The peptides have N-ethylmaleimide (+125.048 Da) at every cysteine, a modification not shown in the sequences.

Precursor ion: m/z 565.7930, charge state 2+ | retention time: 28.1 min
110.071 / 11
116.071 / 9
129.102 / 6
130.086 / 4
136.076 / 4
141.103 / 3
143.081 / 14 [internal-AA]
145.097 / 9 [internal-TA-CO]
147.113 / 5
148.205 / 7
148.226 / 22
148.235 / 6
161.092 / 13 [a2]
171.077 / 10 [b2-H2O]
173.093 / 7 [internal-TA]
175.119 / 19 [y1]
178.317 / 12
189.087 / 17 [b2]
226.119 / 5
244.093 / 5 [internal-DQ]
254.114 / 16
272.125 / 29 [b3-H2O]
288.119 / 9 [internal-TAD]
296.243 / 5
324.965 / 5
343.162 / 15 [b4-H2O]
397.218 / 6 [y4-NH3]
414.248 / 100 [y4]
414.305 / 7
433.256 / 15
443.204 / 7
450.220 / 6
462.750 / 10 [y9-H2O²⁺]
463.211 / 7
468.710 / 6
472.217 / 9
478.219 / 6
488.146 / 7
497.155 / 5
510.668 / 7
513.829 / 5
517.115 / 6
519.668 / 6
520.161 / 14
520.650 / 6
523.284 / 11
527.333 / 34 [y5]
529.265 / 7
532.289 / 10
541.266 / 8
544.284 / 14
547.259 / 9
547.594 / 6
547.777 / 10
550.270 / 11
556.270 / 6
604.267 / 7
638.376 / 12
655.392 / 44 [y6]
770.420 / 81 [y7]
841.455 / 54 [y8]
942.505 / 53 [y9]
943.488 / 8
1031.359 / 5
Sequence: STTADQLPAAR
Confidence: very high, 99%
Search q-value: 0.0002
Observed mass: 1129.571 Da
Cleavage: one end was not made by the enzyme

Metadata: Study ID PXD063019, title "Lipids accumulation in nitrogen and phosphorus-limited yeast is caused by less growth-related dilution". Organisms in this study: Yarrowia lipolytica and Rhodotorula toruloides. Experimental condition: strain: IFO0880; material: cells; method: label-free data-dependent acquisition, Orbitrap Fusion Lumos. Digest: trypsin. These are HCD spectra.